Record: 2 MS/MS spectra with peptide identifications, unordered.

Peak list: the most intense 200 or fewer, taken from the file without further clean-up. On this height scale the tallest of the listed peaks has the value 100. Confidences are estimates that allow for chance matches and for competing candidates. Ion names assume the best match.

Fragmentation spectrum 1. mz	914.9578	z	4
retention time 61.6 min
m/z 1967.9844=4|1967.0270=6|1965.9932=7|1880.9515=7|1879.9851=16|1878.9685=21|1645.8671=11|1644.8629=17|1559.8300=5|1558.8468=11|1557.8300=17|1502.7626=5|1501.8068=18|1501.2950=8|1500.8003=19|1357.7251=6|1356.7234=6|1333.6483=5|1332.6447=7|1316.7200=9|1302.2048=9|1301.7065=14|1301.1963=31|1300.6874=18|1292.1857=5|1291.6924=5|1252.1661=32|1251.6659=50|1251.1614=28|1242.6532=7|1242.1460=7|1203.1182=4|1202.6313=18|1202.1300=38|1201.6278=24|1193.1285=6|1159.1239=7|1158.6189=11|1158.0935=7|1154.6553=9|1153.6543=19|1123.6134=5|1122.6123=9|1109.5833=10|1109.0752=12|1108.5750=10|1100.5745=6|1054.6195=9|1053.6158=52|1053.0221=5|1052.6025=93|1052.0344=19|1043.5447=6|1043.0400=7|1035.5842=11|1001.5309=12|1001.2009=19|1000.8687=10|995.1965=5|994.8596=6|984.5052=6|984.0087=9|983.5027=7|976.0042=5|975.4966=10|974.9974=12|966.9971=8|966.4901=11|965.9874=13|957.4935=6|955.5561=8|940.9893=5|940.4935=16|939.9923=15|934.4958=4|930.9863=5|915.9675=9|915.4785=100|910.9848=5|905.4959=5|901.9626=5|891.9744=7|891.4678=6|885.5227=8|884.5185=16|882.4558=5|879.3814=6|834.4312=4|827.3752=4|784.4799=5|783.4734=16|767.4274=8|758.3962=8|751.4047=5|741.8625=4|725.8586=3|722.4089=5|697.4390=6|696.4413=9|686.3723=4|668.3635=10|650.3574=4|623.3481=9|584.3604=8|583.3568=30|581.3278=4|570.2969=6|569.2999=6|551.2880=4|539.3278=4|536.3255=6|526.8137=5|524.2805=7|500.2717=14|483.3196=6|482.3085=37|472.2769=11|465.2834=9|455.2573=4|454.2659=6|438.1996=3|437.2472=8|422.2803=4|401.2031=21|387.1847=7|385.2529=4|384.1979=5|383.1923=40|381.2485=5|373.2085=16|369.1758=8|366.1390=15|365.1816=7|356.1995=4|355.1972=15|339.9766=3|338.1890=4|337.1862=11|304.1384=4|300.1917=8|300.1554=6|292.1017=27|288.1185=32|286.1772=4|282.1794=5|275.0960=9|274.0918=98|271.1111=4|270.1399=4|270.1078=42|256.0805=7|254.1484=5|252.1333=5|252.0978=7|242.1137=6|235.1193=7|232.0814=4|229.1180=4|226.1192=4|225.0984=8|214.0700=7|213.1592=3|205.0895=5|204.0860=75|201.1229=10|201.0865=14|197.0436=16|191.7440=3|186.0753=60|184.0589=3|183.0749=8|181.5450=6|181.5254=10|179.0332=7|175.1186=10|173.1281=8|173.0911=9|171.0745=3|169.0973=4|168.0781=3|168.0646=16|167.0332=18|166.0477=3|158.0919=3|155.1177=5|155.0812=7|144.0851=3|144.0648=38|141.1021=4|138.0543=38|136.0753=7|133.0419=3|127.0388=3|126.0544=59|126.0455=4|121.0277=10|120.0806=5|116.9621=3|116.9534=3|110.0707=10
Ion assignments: 175.1186 [y1] | 482.3085 [y4] | 583.3568 [y5] | 696.4413 [y6] | 783.4734 [y7] | 884.5185 [y8] | 955.5561 [y9] | 1052.6025 [y10] | 1153.6543 [y11] | 1316.7200 [y12] | 1557.8300 [y15] | 1644.8629 [y16] | 891.4678 [y17^2+] | 1878.9685 [y18] | 939.9923 [y18^2+] | 1965.9932 [y19] | 983.5027 [y19^2+] | 1052.0344 [y20^2+] | 1108.5750 [y21^2+] | 1201.6278 [y23^2+] | 1251.1614 [y24^2+] | 1300.6874 [y25^2+] | 201.0865 [b2] | 288.1185 [b3] | 401.2031 [b4] | 500.2717 [b5] | 1035.5842 [b10] | 1122.6123 [b11] | 1356.7234 [b13] | 974.9974 [b19^2+] | 465.2834 [y4-NH3] | 1043.0400 [y20-H2O^2+] | 1242.1460 [y24-H2O^2+] | 183.0749 [b2-H2O] | 270.1078 [b3-H2O] | 383.1923 [b4-H2O] | 668.3635 [b7-H2O] | 767.4274 [b8-H2O] | 965.9874 [b19-H2O^2+] | 173.0911 [a2] | 373.2085 [a4] | 472.2769 [a5] | 138.0543 [HexNAc fragment] | 144.0648 [HexNAc fragment] | 168.0646 [HexNAc-2H2O] | 186.0753 [HexNAc-H2O] | 204.0860 [HexNAc] | 274.0918 [NeuAc-H2O] | 292.1017 [NeuAc] | 366.1390 [HexHexNAc] | 1000.8687 [Y0^3+] | 141.1021 [int. PA-CO] | 155.0812 [int. GP] | 169.0973 [int. PA] | 173.1281 [int. SI-CO] | 201.1229 [int. SI] | 213.1592 [int. IV] | 225.0984 [int. HS] | 235.1193 [int. PH] | 242.1137 [int. SGP] | 282.1794 [int. SIV-H2O] | 286.1772 [int. VVS] | 300.1917 [int. SIV] | 437.2472 [int. SVLH] | 110.0707 [imm(H)] | 136.0753 [imm(Y)] | 205.0895 [HexNAc iso1] | 271.1111 [b3-H2O iso1] | 275.0960 [NeuAc-H2O iso1] | 384.1979 [b4-H2O iso1] | 584.3604 [y5 iso1] | 697.4390 [y6 iso1] | 784.4799 [y7 iso1] | 885.5227 [y8 iso1] | 891.9744 [y17^2+ iso1] | 940.4935 [y18^2+ iso1] | 940.9893 [y18^2+ iso2] | 966.4901 [b19-H2O^2+ iso1] | 966.9971 [b19-H2O^2+ iso2] | 975.4966 [b19^2+ iso1] | 976.0042 [b19^2+ iso2] | 984.0087 [y19^2+ iso1] | 984.5052 [y19^2+ iso2] | 1001.2009 [Y0^3+ iso1] | 1001.5309 [Y0^3+ iso2] | 1043.5447 [y20-H2O^2+ iso1] | 1109.0752 [y21^2+ iso1] | 1109.5833 [y21^2+ iso2] | 1123.6134 [b11 iso1] | 1154.6553 [y11 iso1] | 1202.1300 [y23^2+ iso1] | 1202.6313 [y23^2+ iso2] | 1242.6532 [y24-H2O^2+ iso1] | 1251.6659 [y24^2+ iso1] | 1252.1661 [y24^2+ iso2] | 1301.1963 [y25^2+ iso1] | 1301.7065 [y25^2+ iso2] | 1302.2048 [y25^2+ iso3] | 1357.7251 [b13 iso1] | 1645.8671 [y16 iso1] | 1879.9851 [y18 iso1]
Best match: EASIVVSVLHSPHSGPSYTPATSITPPIR with O-linked sugar of composition HexNAc1Hex1NeuAc1 (+656.228 Da) (unlocalised)
Probability: 90%

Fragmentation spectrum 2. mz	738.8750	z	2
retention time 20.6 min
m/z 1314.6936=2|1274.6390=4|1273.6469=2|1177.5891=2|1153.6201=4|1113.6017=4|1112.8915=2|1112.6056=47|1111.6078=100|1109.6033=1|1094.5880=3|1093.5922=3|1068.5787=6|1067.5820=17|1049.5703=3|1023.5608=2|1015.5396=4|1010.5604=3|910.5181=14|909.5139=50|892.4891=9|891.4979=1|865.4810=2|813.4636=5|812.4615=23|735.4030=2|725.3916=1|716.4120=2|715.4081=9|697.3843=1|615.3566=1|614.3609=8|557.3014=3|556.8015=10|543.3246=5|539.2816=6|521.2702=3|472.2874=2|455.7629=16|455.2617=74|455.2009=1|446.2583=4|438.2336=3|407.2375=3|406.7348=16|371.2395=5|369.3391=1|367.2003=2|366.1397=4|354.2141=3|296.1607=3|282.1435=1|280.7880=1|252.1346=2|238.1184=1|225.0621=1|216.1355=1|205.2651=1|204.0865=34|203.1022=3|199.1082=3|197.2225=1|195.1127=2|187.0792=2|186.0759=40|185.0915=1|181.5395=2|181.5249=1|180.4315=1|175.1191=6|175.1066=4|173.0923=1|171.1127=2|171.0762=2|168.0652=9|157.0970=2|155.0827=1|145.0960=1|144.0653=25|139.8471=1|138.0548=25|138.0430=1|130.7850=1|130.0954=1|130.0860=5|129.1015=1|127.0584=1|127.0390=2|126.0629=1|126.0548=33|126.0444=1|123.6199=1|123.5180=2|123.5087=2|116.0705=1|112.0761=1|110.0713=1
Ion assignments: 175.1191 [y1] | 371.2395 [y3] | 472.2874 [y4] | 543.3246 [y5] | 614.3609 [y6] | 715.4081 [y7] | 812.4615 [y8] | 406.7348 [y8^2+] | 909.5139 [y9] | 455.2617 [y9^2+] | 1010.5604 [y10] | 203.1022 [b2] | 354.2141 [y3-NH3] | 891.4979 [y9-H2O] | 892.4891 [y9-NH3] | 446.2583 [y9-H2O^2+] | 185.0915 [b2-H2O] | 175.1066 [a2] | 138.0548 [HexNAc fragment] | 144.0653 [HexNAc fragment] | 168.0652 [HexNAc-2H2O] | 186.0759 [HexNAc-H2O] | 204.0865 [HexNAc] | 366.1397 [HexHexNAc] | 1111.6078 [Y0] | 1314.6936 [Y1] | 145.0960 [int. TA-CO] | 155.0827 [int. TA-H2O] | 171.1127 [int. TP-CO] | 173.0923 [int. TA] | 195.1127 [int. PP] | 199.1082 [int. TP] | 296.1607 [int. TPP] | 367.2003 [int. PPTA] | 438.2336 [int. PPTAA] | 539.2816 [int. PPTAAT] | 187.0792 [HexNAc-H2O iso1] | 407.2375 [y8^2+ iso1] | 455.7629 [y9^2+ iso1] | 716.4120 [y7 iso1] | 813.4636 [y8 iso1] | 910.5181 [y9 iso1] | 1112.6056 [Y0 iso1] | 1113.6017 [Y0 iso2]
Best match: TTPPTAATPVR with O-linked sugar of composition HexNAc1Hex1 (+365.132 Da); the site is not settled
Probability: 90%

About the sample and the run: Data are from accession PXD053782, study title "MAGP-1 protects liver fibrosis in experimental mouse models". Sample from Mus musculus. Protein cleavage by trypsin. MS/MS on LTQ Orbitrap Elite, fragmentation by HCD.